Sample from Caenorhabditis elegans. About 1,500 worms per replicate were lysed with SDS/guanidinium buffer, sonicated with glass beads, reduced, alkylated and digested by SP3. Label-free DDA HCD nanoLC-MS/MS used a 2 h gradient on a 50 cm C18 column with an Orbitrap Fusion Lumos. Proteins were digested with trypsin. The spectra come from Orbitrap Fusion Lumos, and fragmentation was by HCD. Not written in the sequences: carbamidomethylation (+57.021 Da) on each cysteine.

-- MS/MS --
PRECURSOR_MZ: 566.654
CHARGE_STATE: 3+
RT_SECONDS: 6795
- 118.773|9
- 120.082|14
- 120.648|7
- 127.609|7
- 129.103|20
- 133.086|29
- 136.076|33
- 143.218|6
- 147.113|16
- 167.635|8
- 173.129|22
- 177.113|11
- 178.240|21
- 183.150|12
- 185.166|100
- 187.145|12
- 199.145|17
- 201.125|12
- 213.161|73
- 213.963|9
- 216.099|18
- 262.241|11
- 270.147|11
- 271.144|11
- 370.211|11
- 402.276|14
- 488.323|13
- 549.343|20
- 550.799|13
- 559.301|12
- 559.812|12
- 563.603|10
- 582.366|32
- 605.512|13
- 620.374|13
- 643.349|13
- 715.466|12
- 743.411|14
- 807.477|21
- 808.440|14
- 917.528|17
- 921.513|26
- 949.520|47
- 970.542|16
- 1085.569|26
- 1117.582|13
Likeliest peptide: IVVTSLDYAQYIGKK [0.90]
Mods: none; Molecular formula: C79H128N18O23; Theoretical neutral mass: 1696.9400 Da; Matched intensity: 38%; Protein's organism: Caenorhabditis elegans; Observed mass: 1696.940 Da; Order not fixed by the main ion series: I1-V2, V3-T4, S5-L6, A9-K14
Explained peaks:
- 129.103: y1-H2O
- 136.076: imm. Y
- 147.113: y1
- 185.166: a2
- 213.161: b2
- 643.349: y11++
- 743.411: y13++
- 807.477: y7
- 970.542: y8
- 1085.569: y9